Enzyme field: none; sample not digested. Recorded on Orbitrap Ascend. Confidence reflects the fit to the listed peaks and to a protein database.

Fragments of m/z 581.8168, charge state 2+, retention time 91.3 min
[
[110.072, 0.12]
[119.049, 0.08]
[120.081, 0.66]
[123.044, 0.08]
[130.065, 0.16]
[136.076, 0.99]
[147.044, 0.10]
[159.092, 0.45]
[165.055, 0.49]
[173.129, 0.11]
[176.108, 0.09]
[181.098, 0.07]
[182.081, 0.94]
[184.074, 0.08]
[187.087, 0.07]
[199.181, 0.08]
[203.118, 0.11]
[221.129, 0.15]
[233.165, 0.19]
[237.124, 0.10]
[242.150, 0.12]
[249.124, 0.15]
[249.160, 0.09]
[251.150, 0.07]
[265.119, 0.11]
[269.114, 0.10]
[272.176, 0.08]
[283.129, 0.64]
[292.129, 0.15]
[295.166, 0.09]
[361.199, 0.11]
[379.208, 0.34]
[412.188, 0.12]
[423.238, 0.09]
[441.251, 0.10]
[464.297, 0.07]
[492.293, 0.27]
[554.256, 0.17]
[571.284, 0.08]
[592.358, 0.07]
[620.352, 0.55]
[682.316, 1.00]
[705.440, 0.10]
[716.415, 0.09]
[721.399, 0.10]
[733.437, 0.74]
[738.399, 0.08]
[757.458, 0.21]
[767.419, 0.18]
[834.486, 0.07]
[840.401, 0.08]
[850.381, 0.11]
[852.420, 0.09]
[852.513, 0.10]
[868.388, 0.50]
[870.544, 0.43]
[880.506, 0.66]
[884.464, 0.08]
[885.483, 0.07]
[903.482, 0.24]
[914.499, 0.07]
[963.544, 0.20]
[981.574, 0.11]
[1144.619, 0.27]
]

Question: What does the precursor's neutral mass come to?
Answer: The calculation (m/z − 1.00728) × 2 returns 1161.619 Da.

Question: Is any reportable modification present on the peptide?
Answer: None.

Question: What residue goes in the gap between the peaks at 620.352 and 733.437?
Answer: The gap comes to 113.085. The residue that fits is leucine or isoleucine (L/I), residue mass 113.084.

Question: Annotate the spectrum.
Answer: 182.08 y1 +Y, 283.13 y2 +T, 242.15 b2 +LQ, 379.21 b3 +H, 492.29 b4 +L, 620.35 b5 +Q, 733.44 b6 +I, 880.51 b7 +F, 265.12 y2-H2O, 412.19 y3-H2O, 361.20 b3-H2O, 716.42 b6-NH3, 963.54 b8-H2O, 464.30 a4, 592.36 a5, 705.44 a6, 852.51 a7, 221.13 int(FT-CO), 249.12 int(FT), 251.15 int(HL), 110.07 immonium H, 120.08 immonium F, 136.08 immonium Y

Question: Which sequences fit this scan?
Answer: LQHLQIFTY (prob. 99%)

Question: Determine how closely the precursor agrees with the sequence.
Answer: Error +0.7 ppm vs. calculated m/z 581.8164.

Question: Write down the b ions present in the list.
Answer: b2, b3, b4, b5, b6 and b7.

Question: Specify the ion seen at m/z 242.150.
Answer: That's b2 at m/z 242.150, in other words the first 2 residues (LQ), charge 1+.

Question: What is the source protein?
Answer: E3 ubiquitin-protein ligase ZNF598 (ZNF598, Q86UK7), residues 151 to 159.